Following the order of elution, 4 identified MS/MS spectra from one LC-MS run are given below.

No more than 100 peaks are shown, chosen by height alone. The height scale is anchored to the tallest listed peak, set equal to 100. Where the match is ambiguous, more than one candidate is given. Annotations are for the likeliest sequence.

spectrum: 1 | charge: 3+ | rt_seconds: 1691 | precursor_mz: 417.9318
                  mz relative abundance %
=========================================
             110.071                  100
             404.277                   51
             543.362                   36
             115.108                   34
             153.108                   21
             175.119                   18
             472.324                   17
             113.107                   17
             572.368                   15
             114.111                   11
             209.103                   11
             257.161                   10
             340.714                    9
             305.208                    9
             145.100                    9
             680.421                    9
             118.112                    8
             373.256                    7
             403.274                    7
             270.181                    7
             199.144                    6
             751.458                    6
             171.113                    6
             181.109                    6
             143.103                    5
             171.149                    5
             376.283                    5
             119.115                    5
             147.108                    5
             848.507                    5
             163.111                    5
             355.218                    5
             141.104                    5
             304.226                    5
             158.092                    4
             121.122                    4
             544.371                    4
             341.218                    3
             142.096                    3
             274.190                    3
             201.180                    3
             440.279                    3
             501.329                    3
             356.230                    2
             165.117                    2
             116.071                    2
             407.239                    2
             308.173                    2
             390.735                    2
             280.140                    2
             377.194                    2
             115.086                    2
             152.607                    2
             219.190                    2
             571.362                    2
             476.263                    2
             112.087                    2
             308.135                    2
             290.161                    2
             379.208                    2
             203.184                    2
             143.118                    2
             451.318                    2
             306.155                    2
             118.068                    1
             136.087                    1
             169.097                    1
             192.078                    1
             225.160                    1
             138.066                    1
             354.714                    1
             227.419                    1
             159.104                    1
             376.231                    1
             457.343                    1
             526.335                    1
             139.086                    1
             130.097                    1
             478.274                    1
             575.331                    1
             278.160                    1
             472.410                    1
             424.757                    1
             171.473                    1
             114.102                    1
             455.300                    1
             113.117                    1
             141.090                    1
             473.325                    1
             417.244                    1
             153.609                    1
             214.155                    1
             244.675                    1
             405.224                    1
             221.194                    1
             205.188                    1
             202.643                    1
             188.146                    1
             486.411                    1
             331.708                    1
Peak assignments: 175.119 (y1 +R), 274.190 (y2 +V), 373.256 (y3 +V), 472.324 (y4 +V), 543.362 (y5 +A), 680.421 (y6 +H), 340.714 (y6++), 751.458 (y7 +A), 376.231 (y7++), 848.507 (y8 +P), 424.757 (y8++), 404.277 (b1 +(+304.21)-V), 501.329 (b2 +P), 572.368 (b3 +A), 355.218 (b4++ +H), 390.735 (b5++ +A), 440.279 (b6++ +V), 158.092 (y1-NH3), 257.161 (y2-NH3), 356.230 (y3-NH3), 455.300 (y4-NH3), 526.335 (y5-NH3), 376.283 (a1), 141.104 (internal PA-CO), 143.118 (internal AV-CO), 169.097 (internal PA), 171.113 (internal AV), 171.149 (internal VV-CO), 181.109 (internal AH-CO), 199.144 (internal VV), 209.103 (internal AH), 270.181 (internal AVV), 280.140 (internal AHA), 306.155 (internal PAH), 308.173 (internal HAV), 377.194 (internal PAHA), 379.208 (internal AHAV), 407.239 (internal HAVV), 476.263 (internal PAHAV), 575.331 (internal PAHAVV), 110.071 (imm(H)), 112.087 (imm(R-NH3)), 113.107 (reporter ion), 113.117 (reporter ion), 114.102 (reporter ion), 114.111 (reporter ion), 115.108 (reporter ion), 118.112 (reporter ion), 119.115 (reporter ion), 121.122 (reporter ion), 341.218 (y6++ isotope), 473.325 (y4 isotope)
Top hit: (+304.21)-VPAHAVVVR
Confidence: 0.99
Also possible: none found
Modifications: an iTRAQ 8-plex tag on the N-terminus; Calculated mass: 1250.7766 Da; Precursor mass error: -2.4 ppm; Cleavages seen: 8 of 8; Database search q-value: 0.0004; Residues whose order the peaks leave open: none

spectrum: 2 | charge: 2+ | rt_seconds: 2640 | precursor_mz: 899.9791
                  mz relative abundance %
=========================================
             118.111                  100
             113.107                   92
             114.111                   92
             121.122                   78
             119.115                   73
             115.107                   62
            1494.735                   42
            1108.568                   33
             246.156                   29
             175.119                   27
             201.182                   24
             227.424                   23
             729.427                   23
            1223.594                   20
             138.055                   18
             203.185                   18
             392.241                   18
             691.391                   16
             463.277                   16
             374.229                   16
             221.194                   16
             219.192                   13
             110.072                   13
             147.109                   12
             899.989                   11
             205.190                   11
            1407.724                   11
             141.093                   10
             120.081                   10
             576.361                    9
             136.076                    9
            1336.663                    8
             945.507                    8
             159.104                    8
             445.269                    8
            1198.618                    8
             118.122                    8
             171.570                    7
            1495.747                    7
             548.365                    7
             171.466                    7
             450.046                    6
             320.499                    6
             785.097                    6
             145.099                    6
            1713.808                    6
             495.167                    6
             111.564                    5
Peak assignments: 175.119 (y1 +R), 246.156 (y2 +A), 729.427 (y7), 945.507 (y9 +SE), 1108.568 (y10 +Y), 1223.594 (y11 +D), 1336.663 (y12 +I), 1407.724 (y13 +A), 392.241 (b1 +(+304.21)-S), 463.277 (b2 +A), 576.361 (b3 +I), 691.391 (b4 +D), 445.269 (b2-H2O), 548.365 (a3), 136.076 (imm(Y)), 113.107 (reporter ion), 114.111 (reporter ion), 115.107 (reporter ion), 118.111 (reporter ion), 118.122 (reporter ion), 119.115 (reporter ion), 121.122 (reporter ion)
Top hit: (+304.21)-SAIDYSEGALLEAR
Confidence: 0.99
Also possible: none found
Modifications: an iTRAQ 8-plex tag on the N-terminus; Calculated mass: 1797.9415 Da; Precursor mass error: +1.2 ppm; Cleavages seen: 8 of 13; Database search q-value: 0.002; Residues whose order the peaks leave open: S6-E7, G8-E12

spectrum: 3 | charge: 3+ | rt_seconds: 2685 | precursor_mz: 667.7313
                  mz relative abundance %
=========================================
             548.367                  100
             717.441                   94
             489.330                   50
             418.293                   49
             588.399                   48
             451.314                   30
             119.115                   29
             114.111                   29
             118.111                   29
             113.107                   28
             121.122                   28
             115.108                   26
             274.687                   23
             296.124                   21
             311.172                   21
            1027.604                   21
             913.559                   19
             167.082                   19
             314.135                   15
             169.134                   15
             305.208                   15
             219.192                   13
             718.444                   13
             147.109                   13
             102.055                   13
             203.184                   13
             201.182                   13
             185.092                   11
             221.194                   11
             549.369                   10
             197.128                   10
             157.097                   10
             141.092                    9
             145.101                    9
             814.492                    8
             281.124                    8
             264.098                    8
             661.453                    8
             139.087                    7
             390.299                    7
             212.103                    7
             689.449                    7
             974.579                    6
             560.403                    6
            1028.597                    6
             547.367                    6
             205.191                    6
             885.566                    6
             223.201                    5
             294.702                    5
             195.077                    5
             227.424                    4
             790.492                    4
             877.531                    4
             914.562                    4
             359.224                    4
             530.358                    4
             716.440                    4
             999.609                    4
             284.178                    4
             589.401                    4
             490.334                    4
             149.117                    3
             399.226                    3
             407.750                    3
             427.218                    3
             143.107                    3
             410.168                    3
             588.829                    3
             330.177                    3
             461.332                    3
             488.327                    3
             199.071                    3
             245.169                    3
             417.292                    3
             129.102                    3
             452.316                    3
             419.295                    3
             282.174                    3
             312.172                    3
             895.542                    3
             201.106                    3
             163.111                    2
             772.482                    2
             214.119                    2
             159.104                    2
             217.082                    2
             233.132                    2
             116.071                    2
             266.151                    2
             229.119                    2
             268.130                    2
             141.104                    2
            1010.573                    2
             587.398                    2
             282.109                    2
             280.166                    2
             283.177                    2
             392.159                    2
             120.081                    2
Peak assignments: 451.314 (y1 +K(+304.21)), 548.367 (y2 +P), 274.687 (y2++), 661.453 (y3 +L), 790.492 (y4 +E), 877.531 (y5 +S), 974.579 (y6 +P), 418.293 (b1 +(+304.21)-I), 489.330 (b2 +A), 588.399 (b3 +V), 717.441 (b4 +E), 814.492 (b5 +P), 913.559 (b6 +V), 1027.604 (b7 +N), 530.358 (y2-H2O), 772.482 (y4-H2O), 895.542 (b6-H2O), 1010.573 (b7-NH3), 390.299 (a1), 461.332 (a2), 560.403 (a3), 689.449 (a4), 885.566 (a6), 999.609 (a7), 157.097 (internal PS-CO), 167.082 (internal PS-H2O), 169.134 (internal PV-CO), 185.092 (internal PS), 197.128 (internal PV), 199.071 (internal SE-H2O), 212.103 (internal NP), 217.082 (internal SE), 296.124 (internal PSE-H2O), 311.172 (internal PVN), 314.135 (internal PSE), 427.218 (internal PSEL), 102.055 (imm(E)), 305.208 (tag ion), 113.107 (reporter ion), 114.111 (reporter ion), 115.108 (reporter ion), 118.111 (reporter ion), 119.115 (reporter ion), 121.122 (reporter ion), 419.295 (b1 isotope), 452.316 (y1 isotope), 490.334 (b2 isotope), 549.369 (y2 isotope), 589.401 (b3 isotope), 718.444 (b4 isotope), 914.562 (b6 isotope)
Top hit: (+304.21)-IAVEPVNPSELPK(+304.21)
Confidence: 0.99
Also possible: none found
Modifications: an iTRAQ 8-plex tag on the N-terminus and an iTRAQ 8-plex tag on K13; Calculated mass: 2000.1768 Da; Precursor mass error: -2.3 ppm; Cleavages seen: 12 of 12; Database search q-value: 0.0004; Residues whose order the peaks leave open: none

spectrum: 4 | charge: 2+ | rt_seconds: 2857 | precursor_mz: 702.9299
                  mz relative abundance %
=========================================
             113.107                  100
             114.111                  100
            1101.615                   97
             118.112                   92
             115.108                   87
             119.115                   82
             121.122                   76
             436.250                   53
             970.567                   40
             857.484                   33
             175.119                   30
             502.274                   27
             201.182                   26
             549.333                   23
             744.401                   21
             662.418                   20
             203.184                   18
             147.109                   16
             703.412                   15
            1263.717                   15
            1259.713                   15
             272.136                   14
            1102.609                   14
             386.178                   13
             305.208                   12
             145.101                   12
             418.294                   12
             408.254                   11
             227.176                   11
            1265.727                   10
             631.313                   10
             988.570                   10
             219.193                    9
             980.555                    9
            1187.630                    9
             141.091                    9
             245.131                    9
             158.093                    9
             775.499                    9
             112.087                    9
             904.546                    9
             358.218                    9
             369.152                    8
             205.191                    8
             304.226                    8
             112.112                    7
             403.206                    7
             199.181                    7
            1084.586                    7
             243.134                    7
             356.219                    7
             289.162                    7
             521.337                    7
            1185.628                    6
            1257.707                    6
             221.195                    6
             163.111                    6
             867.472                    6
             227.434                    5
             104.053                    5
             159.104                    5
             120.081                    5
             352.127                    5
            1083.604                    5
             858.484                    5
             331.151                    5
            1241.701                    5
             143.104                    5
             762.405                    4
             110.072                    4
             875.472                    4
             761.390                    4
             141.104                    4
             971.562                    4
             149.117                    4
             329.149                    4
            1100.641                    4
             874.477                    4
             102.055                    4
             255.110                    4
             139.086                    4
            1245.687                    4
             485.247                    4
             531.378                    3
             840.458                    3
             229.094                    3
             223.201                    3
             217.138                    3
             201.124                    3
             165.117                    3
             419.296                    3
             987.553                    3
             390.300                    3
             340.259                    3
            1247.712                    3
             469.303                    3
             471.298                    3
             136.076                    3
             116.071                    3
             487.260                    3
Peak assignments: 175.119 (y1 +R), 289.162 (y2 +N), 761.390 (y7), 874.477 (y8 +I), 987.553 (y9 +L), 418.294 (b1 +(+304.21)-L), 531.378 (b2 +L), 158.093 (y1-NH3), 272.136 (y2-NH3), 390.300 (a1), 112.087 (imm(R-NH3)), 113.107 (reporter ion), 114.111 (reporter ion), 115.108 (reporter ion), 118.112 (reporter ion), 119.115 (reporter ion), 121.122 (reporter ion), 419.296 (b1 isotope)
Top hit: (+304.21)-LLISLSQGNR
Confidence: 0.90
Also possible: none found
Modifications: an iTRAQ 8-plex tag on the N-terminus; Calculated mass: 1403.8403 Da; Precursor mass error: +3.5 ppm; Cleavages seen: 5 of 9; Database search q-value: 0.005; Residues whose order the peaks leave open: S4-G8

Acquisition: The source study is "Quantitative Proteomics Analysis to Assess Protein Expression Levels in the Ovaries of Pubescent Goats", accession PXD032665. The sample originates from Capra hircus. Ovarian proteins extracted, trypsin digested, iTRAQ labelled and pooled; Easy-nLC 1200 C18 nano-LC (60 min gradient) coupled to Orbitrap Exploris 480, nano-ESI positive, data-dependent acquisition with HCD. Sample details: strain: Anhui white goat; material: ovary; itraq mix: prepubertal and pubertal ovaries. Proteins were digested with trypsin.